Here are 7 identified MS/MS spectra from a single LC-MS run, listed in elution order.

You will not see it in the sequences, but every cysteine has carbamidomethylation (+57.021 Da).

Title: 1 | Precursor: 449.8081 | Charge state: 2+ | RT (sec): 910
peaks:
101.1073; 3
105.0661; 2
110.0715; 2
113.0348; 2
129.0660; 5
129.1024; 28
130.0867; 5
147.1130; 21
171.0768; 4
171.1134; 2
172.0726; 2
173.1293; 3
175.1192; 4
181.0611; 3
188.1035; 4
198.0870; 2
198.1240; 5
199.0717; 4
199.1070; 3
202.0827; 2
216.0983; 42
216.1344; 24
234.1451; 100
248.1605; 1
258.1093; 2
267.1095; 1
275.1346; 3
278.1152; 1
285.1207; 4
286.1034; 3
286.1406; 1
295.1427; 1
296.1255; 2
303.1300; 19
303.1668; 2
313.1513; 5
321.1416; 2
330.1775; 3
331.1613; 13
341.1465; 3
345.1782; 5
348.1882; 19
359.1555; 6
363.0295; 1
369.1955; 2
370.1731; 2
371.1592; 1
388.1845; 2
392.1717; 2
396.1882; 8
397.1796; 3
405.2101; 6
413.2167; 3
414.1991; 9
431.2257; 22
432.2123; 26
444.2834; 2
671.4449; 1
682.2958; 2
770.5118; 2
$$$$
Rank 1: KVVKPVTK
Estimated confidence: 90%
Other possibilities: n/a
Monoisotopic mass: 897.6011 Da | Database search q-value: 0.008 | Precursor neutral mass: 897.602 Da | Residues whose order the peaks leave open: V3-K4, P5-V6
Peak labels: 101.1073 [a1], 129.1024 [y1-H2O], 130.0867 [y1-NH3], 147.1130 [y1], 248.1605 [y2], 444.2834 [y4], 671.4449 [y6], 770.5118 [y7]

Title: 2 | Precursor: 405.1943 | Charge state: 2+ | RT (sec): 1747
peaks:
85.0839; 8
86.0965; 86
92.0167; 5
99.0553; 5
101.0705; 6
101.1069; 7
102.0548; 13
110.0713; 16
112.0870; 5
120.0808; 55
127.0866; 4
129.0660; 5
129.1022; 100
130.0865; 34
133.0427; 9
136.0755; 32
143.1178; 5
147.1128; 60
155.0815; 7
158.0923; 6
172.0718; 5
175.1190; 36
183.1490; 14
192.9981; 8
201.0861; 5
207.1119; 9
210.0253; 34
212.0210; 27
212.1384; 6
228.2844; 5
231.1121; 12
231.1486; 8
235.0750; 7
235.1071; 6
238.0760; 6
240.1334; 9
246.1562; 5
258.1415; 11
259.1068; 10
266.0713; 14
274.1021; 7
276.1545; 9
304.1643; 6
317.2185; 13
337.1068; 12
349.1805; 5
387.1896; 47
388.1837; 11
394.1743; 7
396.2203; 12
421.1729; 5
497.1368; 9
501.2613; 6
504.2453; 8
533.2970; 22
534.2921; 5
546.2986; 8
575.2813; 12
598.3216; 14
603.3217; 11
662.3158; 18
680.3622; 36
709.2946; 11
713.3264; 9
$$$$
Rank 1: FSAEEAR
Estimated confidence: 98%
Other possibilities: n/a
Monoisotopic mass: 808.3715 Da | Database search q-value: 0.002 | Precursor neutral mass: 808.374 Da | Residues whose order the peaks leave open: none
Peak labels: 102.0548 [immonium E], 112.0870 [immonium R-NH3], 120.0808 [immonium F], 158.0923 [y1-NH3], 175.1190 [y1], 207.1119 [a2], 235.1071 [b2], 246.1562 [y2], 504.2453 [y4], 575.2813 [y5], 662.3158 [y6]

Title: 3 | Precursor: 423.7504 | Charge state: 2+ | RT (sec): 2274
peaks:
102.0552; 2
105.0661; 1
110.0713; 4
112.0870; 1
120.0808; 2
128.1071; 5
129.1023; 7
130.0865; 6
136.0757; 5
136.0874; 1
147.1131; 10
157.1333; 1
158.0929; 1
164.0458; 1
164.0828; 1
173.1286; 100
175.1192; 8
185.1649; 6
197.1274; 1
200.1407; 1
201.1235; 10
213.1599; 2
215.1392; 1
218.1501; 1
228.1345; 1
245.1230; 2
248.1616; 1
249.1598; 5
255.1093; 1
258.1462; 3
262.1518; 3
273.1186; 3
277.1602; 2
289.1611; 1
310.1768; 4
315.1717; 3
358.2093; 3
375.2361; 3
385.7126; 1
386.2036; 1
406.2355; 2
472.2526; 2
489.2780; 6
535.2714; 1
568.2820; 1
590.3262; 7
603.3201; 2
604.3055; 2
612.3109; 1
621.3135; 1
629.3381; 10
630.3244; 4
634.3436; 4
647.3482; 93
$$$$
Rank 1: LVVEASTK
Estimated confidence: 90%
Other possibilities: n/a
Monoisotopic mass: 845.4858 Da | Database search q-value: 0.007 | Precursor neutral mass: 845.486 Da | Residues whose order the peaks leave open: L1-V2, A5-S6
Peak labels: 102.0552 [immonium E], 129.1023 [y1-H2O], 130.0865 [y1-NH3], 147.1131 [y1], 185.1649 [a2], 213.1599 [b2], 248.1616 [y2], 358.2093 [y7-H2O^2], 406.2355 [y4], 535.2714 [y5], 634.3436 [y6]

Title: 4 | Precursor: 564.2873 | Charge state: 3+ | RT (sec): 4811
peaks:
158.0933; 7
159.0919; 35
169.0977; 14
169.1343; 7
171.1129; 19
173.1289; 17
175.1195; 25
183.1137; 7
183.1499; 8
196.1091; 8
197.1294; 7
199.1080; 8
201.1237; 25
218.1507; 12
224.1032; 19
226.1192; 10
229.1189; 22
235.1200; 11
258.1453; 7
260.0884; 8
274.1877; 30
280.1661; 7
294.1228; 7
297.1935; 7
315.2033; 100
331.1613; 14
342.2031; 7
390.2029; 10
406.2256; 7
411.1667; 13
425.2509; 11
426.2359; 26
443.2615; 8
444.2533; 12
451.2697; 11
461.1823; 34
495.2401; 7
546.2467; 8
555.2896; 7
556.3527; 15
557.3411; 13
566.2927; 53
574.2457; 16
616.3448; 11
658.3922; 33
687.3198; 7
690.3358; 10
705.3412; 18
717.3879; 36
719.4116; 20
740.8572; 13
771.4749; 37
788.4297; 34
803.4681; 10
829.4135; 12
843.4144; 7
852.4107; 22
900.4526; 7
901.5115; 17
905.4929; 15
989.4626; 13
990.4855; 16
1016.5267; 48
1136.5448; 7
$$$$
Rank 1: LPTGSVFHFSEVNEK
Estimated confidence: 90%
Other possibilities: n/a
Monoisotopic mass: 1689.8362 Da | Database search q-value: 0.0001 | Precursor neutral mass: 1689.840 Da | Residues whose order the peaks leave open: L1-P2, G4-V6, S10-V12, N13-K15
Peak labels: 183.1499 [a2], 258.1453 [y2-H2O], 390.2029 [y3], 495.2401 [y8^2], 690.3358 [y12^2], 705.3412 [y6], 740.8572 [y13^2], 852.4107 [y7], 989.4626 [y8], 1136.5448 [y9]

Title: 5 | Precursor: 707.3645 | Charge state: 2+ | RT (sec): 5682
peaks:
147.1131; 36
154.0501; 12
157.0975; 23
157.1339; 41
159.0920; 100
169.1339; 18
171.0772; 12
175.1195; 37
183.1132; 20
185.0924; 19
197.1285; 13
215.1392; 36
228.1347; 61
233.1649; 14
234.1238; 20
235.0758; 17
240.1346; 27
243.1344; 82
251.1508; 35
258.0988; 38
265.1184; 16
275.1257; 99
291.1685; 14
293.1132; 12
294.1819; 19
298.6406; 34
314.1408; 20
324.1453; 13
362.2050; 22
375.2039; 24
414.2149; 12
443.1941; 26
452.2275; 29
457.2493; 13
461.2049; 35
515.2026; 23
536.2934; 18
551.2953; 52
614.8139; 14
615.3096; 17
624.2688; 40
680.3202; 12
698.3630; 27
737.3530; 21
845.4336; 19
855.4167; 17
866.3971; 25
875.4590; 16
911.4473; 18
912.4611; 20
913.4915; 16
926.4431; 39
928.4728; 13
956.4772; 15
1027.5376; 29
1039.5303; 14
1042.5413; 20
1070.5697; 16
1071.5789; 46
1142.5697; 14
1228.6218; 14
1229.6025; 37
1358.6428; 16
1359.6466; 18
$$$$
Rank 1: LNFICQYIASGK
Estimated confidence: 90%
Other possibilities: n/a
Monoisotopic mass: 1412.7122 Da | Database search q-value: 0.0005 | Precursor neutral mass: 1412.714 Da | Residues whose order the peaks leave open: L1-N2, C5-I8, S10-G11
Peak labels: 147.1131 [y1], 228.1347 [b2], 291.1685 [y3], 362.2050 [y4], 375.2039 [b3], 698.3630 [prec-H2O^2], 926.4431 [y8], 1039.5303 [y9]

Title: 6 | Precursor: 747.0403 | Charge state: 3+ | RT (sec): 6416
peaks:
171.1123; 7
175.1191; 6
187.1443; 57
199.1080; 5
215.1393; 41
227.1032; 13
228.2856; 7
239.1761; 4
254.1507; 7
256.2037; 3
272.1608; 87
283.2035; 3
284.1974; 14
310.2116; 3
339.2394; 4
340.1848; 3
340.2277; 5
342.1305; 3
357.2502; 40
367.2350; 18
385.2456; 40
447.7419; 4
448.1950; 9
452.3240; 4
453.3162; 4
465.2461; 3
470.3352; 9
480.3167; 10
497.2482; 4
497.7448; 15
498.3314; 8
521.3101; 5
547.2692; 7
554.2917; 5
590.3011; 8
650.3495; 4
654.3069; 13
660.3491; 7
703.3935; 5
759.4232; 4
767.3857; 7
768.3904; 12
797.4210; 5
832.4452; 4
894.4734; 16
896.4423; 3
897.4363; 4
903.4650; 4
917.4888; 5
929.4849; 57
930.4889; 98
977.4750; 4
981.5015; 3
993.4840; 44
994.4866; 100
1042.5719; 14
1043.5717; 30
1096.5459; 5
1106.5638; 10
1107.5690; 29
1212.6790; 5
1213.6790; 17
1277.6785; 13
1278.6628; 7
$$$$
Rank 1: YFHVIVTGPEDSPFEGGLFK
Estimated confidence: 90%
Other possibilities: n/a
Monoisotopic mass: 2238.0997 Da | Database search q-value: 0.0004 | Precursor neutral mass: 2238.099 Da | Residues whose order the peaks leave open: Y1-H3, T7-G8, P9-E10, G16-K20
Peak labels: 447.7419 [y8^2], 448.1950 [b3], 521.3101 [y5], 547.2692 [b4], 650.3495 [y6], 660.3491 [b5], 759.4232 [b6], 797.4210 [y7], 894.4734 [y8], 917.4888 [b8], 981.5015 [y9], 1096.5459 [y10]
Another precursor seems to contribute: TLGILPEIGFQM(+15.99)R, 2+, precursor 745.91. Ions: 175.1191 [y1], 215.1393 [b2], 272.1608 [b3], 385.2456 [b4], 498.3314 [b5], 654.3069 [y5], 767.3857 [y6], 993.4840 [y8], 1106.5638 [y9]

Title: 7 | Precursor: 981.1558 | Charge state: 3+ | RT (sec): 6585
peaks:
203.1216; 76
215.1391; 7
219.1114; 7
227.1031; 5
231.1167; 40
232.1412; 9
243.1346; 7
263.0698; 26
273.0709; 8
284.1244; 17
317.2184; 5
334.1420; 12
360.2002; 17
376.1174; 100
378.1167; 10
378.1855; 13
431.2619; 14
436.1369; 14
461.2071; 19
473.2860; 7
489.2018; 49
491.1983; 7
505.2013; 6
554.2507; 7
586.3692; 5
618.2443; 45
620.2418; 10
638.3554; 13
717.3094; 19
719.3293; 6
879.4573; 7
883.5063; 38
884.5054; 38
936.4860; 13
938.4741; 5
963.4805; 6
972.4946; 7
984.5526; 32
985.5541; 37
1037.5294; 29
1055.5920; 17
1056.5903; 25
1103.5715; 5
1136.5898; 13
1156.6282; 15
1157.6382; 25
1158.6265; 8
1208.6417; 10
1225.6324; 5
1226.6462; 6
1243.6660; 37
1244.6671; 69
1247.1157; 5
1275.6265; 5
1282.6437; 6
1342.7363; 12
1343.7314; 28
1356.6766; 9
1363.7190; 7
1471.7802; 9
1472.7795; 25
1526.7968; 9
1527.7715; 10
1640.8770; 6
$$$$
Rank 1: MVFADATSINNHLYDLVTGGDYINAVK
Estimated confidence: 90%
Other possibilities: n/a
Monoisotopic mass: 2940.4328 Da | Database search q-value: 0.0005 | Precursor neutral mass: 2940.446 Da | Residues whose order the peaks leave open: M1-V2, D5-T7, S8-H12, Y14-L16, G20-I23, A25-K27
Peak labels: 203.1216 [a2], 231.1167 [b2], 317.2184 [y3], 334.1420 [int(FAD)], 378.1855 [b3], 431.2619 [y4], 879.4573 [y8], 936.4860 [y9], 1037.5294 [y10], 1103.5715 [y20^2], 1136.5898 [y11], 1247.1157 [y23^2], 1282.6437 [y24^2], 1527.7715 [y14], 1640.8770 [y15]

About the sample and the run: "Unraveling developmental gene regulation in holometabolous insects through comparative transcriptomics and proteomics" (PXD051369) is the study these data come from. Source species: Bombyx mori. Experimental condition: material: whole animal; time: egg, freshly laid (white); stage: egg. The peptides result from digestion with trypsin. Instrument: Orbitrap Exploris 480; fragmentation: HCD.